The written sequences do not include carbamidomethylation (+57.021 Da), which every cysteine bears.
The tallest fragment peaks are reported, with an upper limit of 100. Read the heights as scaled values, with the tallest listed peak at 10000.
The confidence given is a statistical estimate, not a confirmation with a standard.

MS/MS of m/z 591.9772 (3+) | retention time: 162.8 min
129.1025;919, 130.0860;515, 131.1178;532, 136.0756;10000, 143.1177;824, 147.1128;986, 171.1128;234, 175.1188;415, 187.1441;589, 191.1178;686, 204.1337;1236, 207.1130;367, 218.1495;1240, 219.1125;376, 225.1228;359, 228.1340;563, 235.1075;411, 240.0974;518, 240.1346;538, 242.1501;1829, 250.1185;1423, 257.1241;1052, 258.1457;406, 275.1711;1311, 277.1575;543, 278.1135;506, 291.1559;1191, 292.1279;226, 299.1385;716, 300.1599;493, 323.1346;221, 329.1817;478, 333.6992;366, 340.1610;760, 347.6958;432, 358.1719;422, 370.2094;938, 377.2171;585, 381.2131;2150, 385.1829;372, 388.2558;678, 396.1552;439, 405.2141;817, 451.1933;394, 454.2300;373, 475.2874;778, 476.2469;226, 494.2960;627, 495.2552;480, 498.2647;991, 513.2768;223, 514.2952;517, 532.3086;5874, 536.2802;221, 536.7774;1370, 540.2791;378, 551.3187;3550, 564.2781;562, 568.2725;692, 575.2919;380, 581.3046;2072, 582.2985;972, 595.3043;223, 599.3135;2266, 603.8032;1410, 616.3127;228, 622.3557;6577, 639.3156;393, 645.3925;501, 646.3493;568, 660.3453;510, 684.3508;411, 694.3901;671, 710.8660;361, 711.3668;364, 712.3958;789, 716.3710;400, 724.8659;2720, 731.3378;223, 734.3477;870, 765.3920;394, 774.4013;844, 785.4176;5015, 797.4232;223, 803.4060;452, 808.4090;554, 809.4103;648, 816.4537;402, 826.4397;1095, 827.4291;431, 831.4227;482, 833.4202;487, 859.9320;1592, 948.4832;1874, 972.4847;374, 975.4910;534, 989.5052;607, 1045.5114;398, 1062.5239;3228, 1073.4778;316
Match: IQQQTINYYAGLYAK
Confidence: 99%
Mods: none; Formula: C82H124N20O24; Intensity explained: 58%; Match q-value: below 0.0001; Stretches of unproven order: I1-Q2
Labelled peaks: 147.1128 y1 +K, 218.1495 y2 +A, 381.2131 y3 +Y, 494.2960 y4 +L, 551.3187 y5 +G, 622.3557 y6 +A, 785.4176 y7 +Y, 948.4832 y8 +Y, 1062.5239 y9 +N, 242.1501 b2 +IQ, 370.2094 b3 +Q, 498.2647 b4 +Q, 599.3135 b5 +T, 712.3958 b6 +I, 826.4397 b7 +N, 989.5052 b8 +Y, 129.1025 y1-H2O, 130.0860 y1-NH3, 225.1228 b2-NH3, 581.3046 b5-H2O, 694.3901 b6-H2O, 809.4103 b7-NH3, 972.4847 b8-NH3, 143.1177 int. GL-CO, 171.1128 int. GL, 207.1130 int. YA-CO, 228.1340 int. IN, 235.1075 int. YA, 250.1185 int. NY-CO, 257.1241 int. QQ, 278.1135 int. NY, 292.1279 int. YAG, 329.1817 int. TIN, 340.1610 int. QQT-H2O, 358.1719 int. QQT, 385.1829 int. QQQ, 405.2141 int. YAGL, 136.0756 immonium Y

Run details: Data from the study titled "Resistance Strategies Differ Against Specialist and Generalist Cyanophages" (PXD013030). The digestion used trypsin. Instrument = Q Exactive; fragmentation = HCD.